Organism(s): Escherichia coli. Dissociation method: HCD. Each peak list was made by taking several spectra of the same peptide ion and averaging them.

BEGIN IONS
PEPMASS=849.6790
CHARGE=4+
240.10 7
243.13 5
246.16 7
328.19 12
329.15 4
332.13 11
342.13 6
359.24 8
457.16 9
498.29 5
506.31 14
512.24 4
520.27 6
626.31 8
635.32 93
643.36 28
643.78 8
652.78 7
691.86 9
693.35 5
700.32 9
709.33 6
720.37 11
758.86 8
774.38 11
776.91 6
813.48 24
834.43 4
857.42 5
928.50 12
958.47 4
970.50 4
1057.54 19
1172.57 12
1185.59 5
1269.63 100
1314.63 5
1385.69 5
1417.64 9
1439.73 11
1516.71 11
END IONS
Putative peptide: MAEQSLEAGHYSLVVLDLGLPDEDGLHFLAR, 99%
PTMs: none
Share of listed intensity explained: 89%
Bond coverage: 17 of 30
From protein: Transcriptional regulatory protein BasR (basR, P30843)
Residues: 35-65
Interpreted peaks:
y_11 1269.63
y_11 2+ 635.32
y_5 643.36
y_7 813.48
y_9 1057.54
y_4 506.31
VLD internal 328.19
y_10 1172.57
y_8 928.50
y_13 1439.73
b_3 332.13
b_14 1516.71
y_13 2+ 720.37
b_13-H2O 2+ 700.32
PDED internal 457.16
b_13 1417.64
y_12 2+ 691.86
b_14 2+ 758.86
y_3 359.24
y_11-H2O 2+ 626.31
b_12-H2O 2+ 643.78
y_2 246.16
b_12 2+ 652.78
b_13 2+ 709.33
PDE internal 342.13
y_9-H2O 2+ 520.27
y_14 2+ 776.91
LE internal 243.13
AEQ internal 329.15
y_15 2+ 834.43